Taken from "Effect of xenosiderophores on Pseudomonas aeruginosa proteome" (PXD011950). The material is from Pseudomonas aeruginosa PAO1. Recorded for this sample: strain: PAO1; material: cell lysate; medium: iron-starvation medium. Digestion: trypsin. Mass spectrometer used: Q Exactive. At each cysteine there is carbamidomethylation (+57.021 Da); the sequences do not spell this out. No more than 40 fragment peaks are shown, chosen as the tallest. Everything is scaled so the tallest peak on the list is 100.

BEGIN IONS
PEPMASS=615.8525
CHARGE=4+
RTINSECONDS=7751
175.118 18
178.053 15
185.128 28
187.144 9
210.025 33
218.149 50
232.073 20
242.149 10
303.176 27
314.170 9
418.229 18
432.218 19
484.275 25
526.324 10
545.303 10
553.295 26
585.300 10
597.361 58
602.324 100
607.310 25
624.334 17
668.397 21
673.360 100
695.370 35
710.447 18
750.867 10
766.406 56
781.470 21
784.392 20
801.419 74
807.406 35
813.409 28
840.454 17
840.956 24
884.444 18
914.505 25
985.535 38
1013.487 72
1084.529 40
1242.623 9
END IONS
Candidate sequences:
* IALVEALAPGLGLDAAALQAGLEQR [50%]
* LALVEALAPGLGLDAAALQAGLEQR [50%]
The I/L forms fit the peaks equally well.
Precursor neutral mass: 2459.381 Da
Assignments (best match): 175.118 -> y(1)+ | 185.128 -> b(2)+ | 242.149 -> LQ internal | 303.176 -> y(2)+ | 314.170 -> EAL internal | 432.218 -> y(3)+ | 484.275 -> y(9)-H2O++ | 526.324 -> b(5)+ | 545.303 -> y(4)+ | 553.295 -> PGLGLD internal | 585.300 -> y(5)-NH3+ | 597.361 -> b(6)+ | 602.324 -> y(5)+ | 673.360 -> y(6)+ | 710.447 -> b(7)+ | 781.470 -> b(8)+ | 784.392 -> y(7)-NH3+ | 801.419 -> y(7)+ | 840.454 -> y(17)++ | 840.956 -> y(17)++ M+1 | 914.505 -> y(8)+ | 985.535 -> y(9)+ | 1242.623 -> y(12)+
Likely interfering peptide: RVEAEVEAEAK, 2+, precursor 615.82. Ions: 218.149 -> y(2)+ | 418.229 -> y(4)+ | 813.409 -> b(7)+ | 884.444 -> b(8)+ | 1013.487 -> b(9)+ | 1084.529 -> b(10)+